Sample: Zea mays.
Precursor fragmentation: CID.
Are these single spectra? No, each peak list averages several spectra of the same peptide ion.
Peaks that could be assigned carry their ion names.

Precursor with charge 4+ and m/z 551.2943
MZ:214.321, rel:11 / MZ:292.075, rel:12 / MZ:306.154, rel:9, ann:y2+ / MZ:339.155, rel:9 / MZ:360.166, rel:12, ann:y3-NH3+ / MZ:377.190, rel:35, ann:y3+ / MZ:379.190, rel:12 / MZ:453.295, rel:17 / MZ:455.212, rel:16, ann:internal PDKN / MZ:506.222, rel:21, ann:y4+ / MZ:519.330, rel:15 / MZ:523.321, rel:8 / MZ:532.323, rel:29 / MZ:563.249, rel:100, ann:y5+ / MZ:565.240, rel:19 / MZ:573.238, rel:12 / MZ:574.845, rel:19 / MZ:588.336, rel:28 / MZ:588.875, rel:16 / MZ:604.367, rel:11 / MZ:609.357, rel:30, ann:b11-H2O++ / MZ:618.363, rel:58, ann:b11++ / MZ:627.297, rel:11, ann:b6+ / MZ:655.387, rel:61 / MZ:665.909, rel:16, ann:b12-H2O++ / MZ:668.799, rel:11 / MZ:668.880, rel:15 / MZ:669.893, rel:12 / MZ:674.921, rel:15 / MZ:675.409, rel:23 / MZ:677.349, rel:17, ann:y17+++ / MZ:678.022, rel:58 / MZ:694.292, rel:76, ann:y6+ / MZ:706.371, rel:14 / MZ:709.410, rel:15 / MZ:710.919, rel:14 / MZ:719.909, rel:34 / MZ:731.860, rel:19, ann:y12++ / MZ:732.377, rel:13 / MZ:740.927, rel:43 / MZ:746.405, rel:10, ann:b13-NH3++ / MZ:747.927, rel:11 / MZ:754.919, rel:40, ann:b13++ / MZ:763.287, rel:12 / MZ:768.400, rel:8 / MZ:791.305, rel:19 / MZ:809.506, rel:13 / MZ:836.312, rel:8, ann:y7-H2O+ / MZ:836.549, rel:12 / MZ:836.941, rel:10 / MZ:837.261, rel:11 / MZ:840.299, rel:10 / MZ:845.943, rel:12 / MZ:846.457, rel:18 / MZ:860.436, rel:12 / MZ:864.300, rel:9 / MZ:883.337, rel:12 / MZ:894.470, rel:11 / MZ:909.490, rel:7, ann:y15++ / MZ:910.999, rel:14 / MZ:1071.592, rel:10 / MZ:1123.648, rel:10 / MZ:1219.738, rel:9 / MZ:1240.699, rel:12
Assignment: ATPDKNLIRLLIC(+57.02)MGEAMR
Reliability: 99%
Elemental formula: C93H164N28O27S3
Theoretical neutral mass: 2201.1483 Da
Intensity explained: 38%
Bonds covered: 10 of 18